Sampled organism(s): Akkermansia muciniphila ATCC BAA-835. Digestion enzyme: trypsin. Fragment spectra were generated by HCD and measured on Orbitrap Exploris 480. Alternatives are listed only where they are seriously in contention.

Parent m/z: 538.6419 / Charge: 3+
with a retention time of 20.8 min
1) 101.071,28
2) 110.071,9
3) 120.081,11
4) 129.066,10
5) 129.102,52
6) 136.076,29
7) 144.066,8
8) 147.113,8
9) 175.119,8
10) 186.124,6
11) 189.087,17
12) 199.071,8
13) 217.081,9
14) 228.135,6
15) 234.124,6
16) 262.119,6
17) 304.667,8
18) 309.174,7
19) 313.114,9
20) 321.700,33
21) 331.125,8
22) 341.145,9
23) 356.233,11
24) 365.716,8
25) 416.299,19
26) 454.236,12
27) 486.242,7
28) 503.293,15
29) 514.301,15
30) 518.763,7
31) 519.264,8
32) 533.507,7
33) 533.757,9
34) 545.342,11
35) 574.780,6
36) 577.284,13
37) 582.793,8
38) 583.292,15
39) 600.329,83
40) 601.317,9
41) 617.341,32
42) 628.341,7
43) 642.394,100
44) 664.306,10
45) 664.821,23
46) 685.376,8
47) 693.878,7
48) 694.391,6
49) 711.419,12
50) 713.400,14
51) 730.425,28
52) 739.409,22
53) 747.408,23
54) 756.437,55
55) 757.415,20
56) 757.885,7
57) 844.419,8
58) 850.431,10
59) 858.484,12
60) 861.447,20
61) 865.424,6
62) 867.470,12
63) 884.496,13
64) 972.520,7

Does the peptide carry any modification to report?
No modification to report.

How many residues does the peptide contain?
It contains 13 residues.

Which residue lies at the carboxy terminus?
That is lysine (K).

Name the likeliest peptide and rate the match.
KVQFNLQNPELRK (0.99)

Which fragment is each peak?
642.39 -> y5, 756.44 -> y6, 129.10 -> y1-H2O, 321.70 -> y5^2+, 617.34 -> b5, 101.07 -> Imm-Q, 730.43 -> b6, 739.41 -> y6-NH3, 416.30 -> y3, 503.29 -> b4, 713.40 -> b6-NH3, 884.50 -> y7, 858.48 -> b7, 867.47 -> y7-NH3, 356.23 -> b3, 120.08 -> Imm-F, 545.34 -> y4, 341.15 -> internal NPE, 365.72 -> b6^2+, 147.11 -> y1, 309.17 -> b5^2+, 693.88 -> y11^2+, 972.52 -> b8, 234.12 -> internal FN-CO, 228.14 -> internal VQ, 262.12 -> internal FN

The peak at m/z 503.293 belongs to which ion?
You are looking at b4 at m/z 503.293, which corresponds to the first 4 residues (KVQF), charge 1+.

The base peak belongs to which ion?
The peak at m/z 642.394 belongs to y5, i.e. the last 5 residues (PELRK), charge 1+.

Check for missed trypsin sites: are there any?
Cleavage was missed after K1 and R12, for a total of 2.

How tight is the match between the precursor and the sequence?
Expected m/z 538.6423; deviation -0.7 ppm.